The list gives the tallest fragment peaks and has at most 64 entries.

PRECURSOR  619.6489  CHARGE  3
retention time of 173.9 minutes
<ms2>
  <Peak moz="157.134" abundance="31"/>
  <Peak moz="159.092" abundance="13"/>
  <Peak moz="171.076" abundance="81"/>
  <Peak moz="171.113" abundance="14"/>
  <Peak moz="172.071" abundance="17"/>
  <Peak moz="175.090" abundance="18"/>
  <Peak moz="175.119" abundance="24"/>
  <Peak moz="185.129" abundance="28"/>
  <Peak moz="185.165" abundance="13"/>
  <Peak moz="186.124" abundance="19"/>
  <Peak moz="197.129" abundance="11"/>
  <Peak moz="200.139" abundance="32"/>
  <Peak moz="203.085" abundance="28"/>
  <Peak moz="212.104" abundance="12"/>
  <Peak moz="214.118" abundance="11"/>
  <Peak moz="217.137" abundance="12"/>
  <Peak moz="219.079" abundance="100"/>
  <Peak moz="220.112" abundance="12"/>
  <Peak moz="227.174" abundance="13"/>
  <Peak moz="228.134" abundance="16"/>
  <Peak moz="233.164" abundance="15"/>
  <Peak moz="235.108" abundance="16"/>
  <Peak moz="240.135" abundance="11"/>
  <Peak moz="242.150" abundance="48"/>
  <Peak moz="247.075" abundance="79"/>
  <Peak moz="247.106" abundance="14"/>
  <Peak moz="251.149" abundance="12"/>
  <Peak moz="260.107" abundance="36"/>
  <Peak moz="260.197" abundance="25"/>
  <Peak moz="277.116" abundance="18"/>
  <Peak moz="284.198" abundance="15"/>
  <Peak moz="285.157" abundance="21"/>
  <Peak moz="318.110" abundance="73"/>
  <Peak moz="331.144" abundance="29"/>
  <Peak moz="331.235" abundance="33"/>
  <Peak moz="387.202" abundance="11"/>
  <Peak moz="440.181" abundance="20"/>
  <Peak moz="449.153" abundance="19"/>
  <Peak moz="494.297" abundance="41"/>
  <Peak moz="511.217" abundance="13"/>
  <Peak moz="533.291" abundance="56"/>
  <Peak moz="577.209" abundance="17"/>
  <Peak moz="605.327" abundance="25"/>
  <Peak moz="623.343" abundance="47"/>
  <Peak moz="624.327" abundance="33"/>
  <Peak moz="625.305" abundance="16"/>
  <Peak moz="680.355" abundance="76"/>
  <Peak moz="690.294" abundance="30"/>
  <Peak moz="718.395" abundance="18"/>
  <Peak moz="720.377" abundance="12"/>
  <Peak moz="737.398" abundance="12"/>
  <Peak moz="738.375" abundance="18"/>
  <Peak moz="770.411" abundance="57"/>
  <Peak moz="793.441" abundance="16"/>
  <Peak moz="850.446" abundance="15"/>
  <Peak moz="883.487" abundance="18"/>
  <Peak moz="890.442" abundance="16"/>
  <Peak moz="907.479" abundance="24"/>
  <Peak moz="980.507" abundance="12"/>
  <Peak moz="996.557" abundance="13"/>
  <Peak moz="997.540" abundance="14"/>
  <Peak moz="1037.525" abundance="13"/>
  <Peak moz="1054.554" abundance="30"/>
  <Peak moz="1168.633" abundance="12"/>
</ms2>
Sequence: DMAMQLLGNLFEYALK
Reliability: 0.99
Mods: none
Molecular formula: C84H133N19O24S2
Error: +2.0 ppm
Share of listed intensity explained: 44%
Backbone bonds with an ion: 13 of 15
Neutral mass: 1855.925 Da
Order not fixed by the main ion series: D1-M2, L15-K16
Annotation: 260.20 y2 | 331.24 y3 | 494.30 y4 | 623.34 y5 | 770.41 y6 | 883.49 y7 | 997.54 y8 | 1054.55 y9 | 247.08 b2 | 318.11 b3 | 449.15 b4 | 577.21 b5 | 690.29 b6 | 605.33 y5-H2O | 980.51 y8-NH3 | 1037.53 y9-NH3 | 219.08 a2 | 284.20 int. LLG | 285.16 int. LGN | 331.14 int. AMQ | 440.18 int. FEY | 511.22 int. FEYA

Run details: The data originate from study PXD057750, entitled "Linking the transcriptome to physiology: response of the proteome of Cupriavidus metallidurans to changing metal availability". The sample analysed here came from Cupriavidus metallidurans CH34. Cupriavidus metallidurans CH34 and its plasmid-free derivative AE104 were challenged with a toxic metal mix or starved of metals with EDTA and compared with untreated controls. Label-free bottom-up proteomics measured the proteome changes after 3 hours (1.5 cell duplications), in soluble and membrane fractions. Recorded for this sample: medium: Tris-buffered mineral salt medium with sodium gluconate. Proteins were subjected to digestion with trypsin. MS2 spectra: HCD, acquired on Orbitrap Exploris 480.